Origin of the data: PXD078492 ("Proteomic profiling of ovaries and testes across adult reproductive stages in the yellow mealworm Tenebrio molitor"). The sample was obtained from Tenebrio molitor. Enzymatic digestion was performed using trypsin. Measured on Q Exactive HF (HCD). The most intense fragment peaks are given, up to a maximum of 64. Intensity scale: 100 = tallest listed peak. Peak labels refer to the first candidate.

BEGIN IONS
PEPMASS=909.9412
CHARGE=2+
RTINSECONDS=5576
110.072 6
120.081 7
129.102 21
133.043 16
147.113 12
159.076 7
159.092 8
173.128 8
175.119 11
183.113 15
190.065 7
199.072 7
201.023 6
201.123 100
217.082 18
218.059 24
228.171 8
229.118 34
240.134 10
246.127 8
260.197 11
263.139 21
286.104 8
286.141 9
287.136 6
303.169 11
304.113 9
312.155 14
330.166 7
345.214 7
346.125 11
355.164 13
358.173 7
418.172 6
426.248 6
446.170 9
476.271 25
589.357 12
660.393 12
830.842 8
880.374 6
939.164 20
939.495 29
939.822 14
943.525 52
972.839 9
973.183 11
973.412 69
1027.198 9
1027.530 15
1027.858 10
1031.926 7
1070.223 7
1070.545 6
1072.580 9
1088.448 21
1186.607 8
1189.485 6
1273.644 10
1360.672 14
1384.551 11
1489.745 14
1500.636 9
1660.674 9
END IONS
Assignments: 147.113 (y1 +K); 260.197 (y2 +I); 476.271 (y4 +SE); 589.357 (y5 +L); 660.393 (y6 +A); 943.525 (y8 +PW); 1186.607 (y10 +NE); 1273.644 (y11 +S); 1360.672 (y12 +S); 201.123 (b2 +IS); 330.166 (b3 +E); 973.412 (b9); 129.102 (y1-18); 183.113 (b2-18); 312.155 (b3-18); 173.128 (a2); 199.072 (int SE-18); 217.082 (int SE); 286.104 (int ESS-18); 304.113 (int ESS); 346.125 (int SEE); 159.092 (imm(W))
Matches:
1. ISEESSNEPWALSEIK | 99%
Chemical formula: C79H123N19O30
Theoretical neutral mass: 1817.8683 Da
Source protein: Uncharacterized protein (GEV33_006798, A0A8J6HLZ5)
Protein's organism: Tenebrio molitor
Observed mass: 1817.868 Da